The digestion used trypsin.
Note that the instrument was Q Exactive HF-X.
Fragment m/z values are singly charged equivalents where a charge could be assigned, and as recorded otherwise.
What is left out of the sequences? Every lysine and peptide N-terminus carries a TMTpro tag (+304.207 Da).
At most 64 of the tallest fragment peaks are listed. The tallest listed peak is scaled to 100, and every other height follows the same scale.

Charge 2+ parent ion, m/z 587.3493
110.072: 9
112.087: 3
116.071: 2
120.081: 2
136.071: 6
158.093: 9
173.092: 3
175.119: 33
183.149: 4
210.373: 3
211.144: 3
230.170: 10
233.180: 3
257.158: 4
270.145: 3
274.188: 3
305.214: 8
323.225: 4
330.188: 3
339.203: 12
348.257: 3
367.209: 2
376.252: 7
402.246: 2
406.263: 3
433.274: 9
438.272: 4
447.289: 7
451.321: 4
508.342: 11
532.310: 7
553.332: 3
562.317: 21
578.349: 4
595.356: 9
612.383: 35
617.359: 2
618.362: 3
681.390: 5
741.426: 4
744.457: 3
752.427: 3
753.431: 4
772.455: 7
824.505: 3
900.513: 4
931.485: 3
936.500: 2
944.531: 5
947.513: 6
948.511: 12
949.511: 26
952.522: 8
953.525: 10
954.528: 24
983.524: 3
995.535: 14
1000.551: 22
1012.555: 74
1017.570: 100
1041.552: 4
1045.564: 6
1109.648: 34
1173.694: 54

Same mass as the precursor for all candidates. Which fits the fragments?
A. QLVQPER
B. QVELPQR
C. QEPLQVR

Option C, QEPLQVR. Tally of matched b and y ions: 3 for A, 4 for B and 9 for C.

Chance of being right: 95%
Interpreted peaks:
* 112.087 = imm R-NH3
* 158.093 = y(1)-NH3
* 175.119 = y(1)
* 257.158 = y(2)-NH3
* 274.188 = y(2)
* 305.214 = tag ion
* 339.203 = PLQ internal
* 402.246 = y(3)
* 433.274 = b(1)
* 438.272 = PLQV internal
* 562.317 = b(2)
* 578.349 = prec-H2O++
* 595.356 = y(5)-NH3
* 612.383 = y(5)
* 741.426 = y(6)
* 744.457 = a(4)
* 772.455 = b(4)
* 900.513 = b(5)
* 1173.694 = prec